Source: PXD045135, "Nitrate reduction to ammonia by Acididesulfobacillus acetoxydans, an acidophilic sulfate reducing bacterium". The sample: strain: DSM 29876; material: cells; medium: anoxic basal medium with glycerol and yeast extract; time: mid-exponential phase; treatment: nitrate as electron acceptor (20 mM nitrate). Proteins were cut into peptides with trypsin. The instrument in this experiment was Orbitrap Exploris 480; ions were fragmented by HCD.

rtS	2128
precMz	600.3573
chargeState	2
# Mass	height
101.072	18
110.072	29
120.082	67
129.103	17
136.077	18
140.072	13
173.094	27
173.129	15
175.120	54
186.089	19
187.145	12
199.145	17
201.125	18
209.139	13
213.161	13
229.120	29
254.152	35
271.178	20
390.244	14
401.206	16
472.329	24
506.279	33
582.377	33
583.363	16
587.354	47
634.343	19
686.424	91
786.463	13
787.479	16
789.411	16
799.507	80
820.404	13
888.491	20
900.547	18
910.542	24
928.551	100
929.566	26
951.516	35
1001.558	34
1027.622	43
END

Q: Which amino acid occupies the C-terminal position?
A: The residue is arginine (R).

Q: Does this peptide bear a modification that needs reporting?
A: Nope.

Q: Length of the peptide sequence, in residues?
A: The peptide is 11 residues long.

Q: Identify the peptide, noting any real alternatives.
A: ATVELVDALLR (very high)

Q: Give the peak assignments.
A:
b2 173.094
internal TV-CO 173.129
y1 175.120
internal TV 201.125
internal LV 213.161
internal VE 229.120
b3-H2O 254.152
y2-NH3 271.178
b4 401.206
y4 472.329
y5 587.354
y6 686.424
y7 799.507
y8-H2O 910.542
y8 928.551
y9 1027.622

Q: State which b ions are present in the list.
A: b2 and b4.